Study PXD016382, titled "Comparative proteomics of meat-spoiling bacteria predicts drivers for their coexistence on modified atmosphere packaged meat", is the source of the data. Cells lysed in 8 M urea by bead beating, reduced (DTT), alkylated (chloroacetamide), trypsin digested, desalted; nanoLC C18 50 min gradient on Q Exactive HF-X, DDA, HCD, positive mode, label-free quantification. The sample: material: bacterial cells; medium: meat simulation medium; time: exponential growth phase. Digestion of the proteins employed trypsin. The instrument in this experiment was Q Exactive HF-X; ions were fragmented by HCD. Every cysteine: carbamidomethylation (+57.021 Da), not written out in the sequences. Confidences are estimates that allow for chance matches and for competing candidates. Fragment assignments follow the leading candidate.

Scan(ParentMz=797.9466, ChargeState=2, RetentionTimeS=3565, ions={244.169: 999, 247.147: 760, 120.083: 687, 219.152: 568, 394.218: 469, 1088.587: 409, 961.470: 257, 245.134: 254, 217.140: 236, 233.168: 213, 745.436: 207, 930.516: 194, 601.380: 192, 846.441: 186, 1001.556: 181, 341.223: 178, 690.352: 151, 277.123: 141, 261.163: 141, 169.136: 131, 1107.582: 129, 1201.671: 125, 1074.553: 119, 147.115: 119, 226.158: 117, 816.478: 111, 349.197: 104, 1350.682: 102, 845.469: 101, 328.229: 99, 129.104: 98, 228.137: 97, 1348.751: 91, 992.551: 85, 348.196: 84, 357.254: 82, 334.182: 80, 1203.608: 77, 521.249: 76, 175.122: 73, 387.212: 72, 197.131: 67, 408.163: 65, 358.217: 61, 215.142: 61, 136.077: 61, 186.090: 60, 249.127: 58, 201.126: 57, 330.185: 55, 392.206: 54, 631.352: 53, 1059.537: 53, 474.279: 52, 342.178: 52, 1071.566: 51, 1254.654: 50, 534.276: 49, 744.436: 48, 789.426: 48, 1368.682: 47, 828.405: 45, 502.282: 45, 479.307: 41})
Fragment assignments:
y1 +K	147.115
y2 +P	244.169
y3 +I	357.254
y5 +PF	601.380
y7 +GS	745.436
y8 +A	816.478
y9 +N	930.516
y10 +A	1001.556
y11 +S	1088.587
y12 +L	1201.671
y13 +F	1348.751
b2 +FV	247.147
b3 +F	394.218
y1-H2O	129.104
y2-H2O	226.158
y11-NH3	1071.566
a2	219.152
p-NH3++	789.426
AN internal	186.090
LS internal	201.126
FL-CO internal	233.168
FL internal	261.163
FLS-H2O internal	330.185
FLS internal	348.196
PFI internal	358.217
F immonium	120.083
Putative peptide: FVFLSANAGSPFIPK
Posterior probability: 0.99
Mods: none | Formula: C78H115N17O19 | Precursor mass error: +14.5 ppm | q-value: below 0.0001 | Residues whose order the peaks leave open: F1-V2, G9-S10, P11-F12
Probable second peptide in the scan: IMFEIDGVSEEVAR/2 at m/z 797.91, with y1 175.122, b2 245.134, b3 392.206, b4 521.249, y6 690.352, y8 846.441, y9 961.470, y10 1074.553, y11 1203.608